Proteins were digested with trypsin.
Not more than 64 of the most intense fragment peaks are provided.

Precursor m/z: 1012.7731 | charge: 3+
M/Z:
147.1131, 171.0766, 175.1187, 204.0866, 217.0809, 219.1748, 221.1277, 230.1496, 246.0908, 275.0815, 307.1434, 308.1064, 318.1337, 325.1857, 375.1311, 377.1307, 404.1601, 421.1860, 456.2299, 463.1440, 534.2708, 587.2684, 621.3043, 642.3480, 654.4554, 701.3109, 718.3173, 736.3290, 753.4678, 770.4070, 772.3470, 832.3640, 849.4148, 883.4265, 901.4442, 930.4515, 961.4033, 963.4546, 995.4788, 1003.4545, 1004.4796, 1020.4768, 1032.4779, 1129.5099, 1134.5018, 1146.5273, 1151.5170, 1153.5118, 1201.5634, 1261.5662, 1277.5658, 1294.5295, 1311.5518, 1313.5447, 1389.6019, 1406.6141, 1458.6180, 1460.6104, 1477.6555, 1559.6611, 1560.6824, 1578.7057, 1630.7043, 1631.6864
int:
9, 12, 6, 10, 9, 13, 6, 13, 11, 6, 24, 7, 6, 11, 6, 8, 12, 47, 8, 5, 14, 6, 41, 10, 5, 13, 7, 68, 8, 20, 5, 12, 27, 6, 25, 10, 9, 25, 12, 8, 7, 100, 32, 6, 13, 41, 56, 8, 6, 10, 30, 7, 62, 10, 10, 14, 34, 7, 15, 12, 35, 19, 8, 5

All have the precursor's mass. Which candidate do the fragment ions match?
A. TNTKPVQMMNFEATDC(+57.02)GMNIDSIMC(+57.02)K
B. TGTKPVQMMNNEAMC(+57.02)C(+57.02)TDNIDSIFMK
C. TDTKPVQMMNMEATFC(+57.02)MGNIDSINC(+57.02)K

Answer: C
Series b and y, matched ions: 2 for A, 1 for B and 25 for C.

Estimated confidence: 99%
Interpreted peaks:
ion	m/z
y1	147.1131
b2	217.0809
int. TK	230.1496
int. MN	246.0908
int. NC(+57.02)	275.0815
y2	307.1434
int. FC(+57.02)	308.1064
b3	318.1337
int. PVQ	325.1857
int. NME	375.1311
int. MMN	377.1307
y3-NH3	404.1601
y3	421.1860
int. PVQM	456.2299
int. C(+57.02)MGN	463.1440
y4	534.2708
int. PVQMM	587.2684
y5	621.3043
b6	642.3480
int. PVQMMN	701.3109
y6-H2O	718.3173
y6	736.3290
b7	770.4070
y7	849.4148
b8-H2O	883.4265
b8	901.4442
y8	963.4546
y9-NH3	1003.4545
y9	1020.4768
b9	1032.4779
b10-NH3	1129.5099
y10-NH3	1134.5018
b10	1146.5273
y10	1151.5170
b11	1277.5658
y11-NH3	1294.5295
y11	1311.5518
b12	1406.6141
y12	1458.6180
b13-NH3	1460.6104
b13	1477.6555
y13	1559.6611
b14-H2O	1560.6824
b14	1578.7057
y14	1630.7043